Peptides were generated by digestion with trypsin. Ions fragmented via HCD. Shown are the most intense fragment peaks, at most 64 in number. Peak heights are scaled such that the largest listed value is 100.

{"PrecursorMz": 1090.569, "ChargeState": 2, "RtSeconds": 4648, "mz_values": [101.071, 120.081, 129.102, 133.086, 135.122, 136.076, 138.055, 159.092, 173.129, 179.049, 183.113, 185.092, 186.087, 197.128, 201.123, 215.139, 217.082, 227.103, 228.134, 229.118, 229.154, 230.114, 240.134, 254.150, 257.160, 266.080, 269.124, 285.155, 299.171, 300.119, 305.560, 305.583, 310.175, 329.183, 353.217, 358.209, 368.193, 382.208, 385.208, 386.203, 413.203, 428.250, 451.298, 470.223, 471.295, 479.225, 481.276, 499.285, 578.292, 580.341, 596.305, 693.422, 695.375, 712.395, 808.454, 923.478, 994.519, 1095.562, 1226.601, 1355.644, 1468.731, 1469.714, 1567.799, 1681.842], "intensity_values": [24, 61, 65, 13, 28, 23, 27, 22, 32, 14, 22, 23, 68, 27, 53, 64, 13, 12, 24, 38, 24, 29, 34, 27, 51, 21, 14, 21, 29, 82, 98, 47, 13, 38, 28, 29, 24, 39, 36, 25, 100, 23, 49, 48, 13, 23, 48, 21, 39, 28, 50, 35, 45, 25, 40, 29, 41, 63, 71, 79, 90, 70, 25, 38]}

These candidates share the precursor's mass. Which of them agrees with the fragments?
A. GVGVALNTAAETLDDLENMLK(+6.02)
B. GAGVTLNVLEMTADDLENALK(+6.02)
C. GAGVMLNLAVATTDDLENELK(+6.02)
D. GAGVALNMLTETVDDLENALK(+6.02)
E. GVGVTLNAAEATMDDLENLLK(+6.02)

B fits best.

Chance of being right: 0.99
Labelled peaks:
- 451.298: y4
- 580.341: y5
- 693.422: y6
- 808.454: y7
- 923.478: y8
- 994.519: y9
- 1095.562: y10
- 1226.601: y11
- 1355.644: y12
- 1468.731: y13
- 1567.799: y14
- 1681.842: y15
- 186.087: b3
- 285.155: b4
- 386.203: b5
- 499.285: b6
- 712.395: b8
- 135.122: y1-H2O
- 368.193: b5-H2O
- 481.276: b6-H2O
- 596.305: b7-NH3
- 695.375: b8-NH3
- 101.071: a2
- 257.160: a4
- 358.209: a5
- 471.295: a6
- 173.129: internal-VT-CO
- 183.113: internal-VT-H2O
- 197.128: internal-TL-H2O
- 201.123: internal-VT
- 215.139: internal-TL
- 228.134: internal-LN
- 229.118: internal-DL
- 299.171: internal-NAL
- 329.183: internal-TLN
- 428.250: internal-VTLN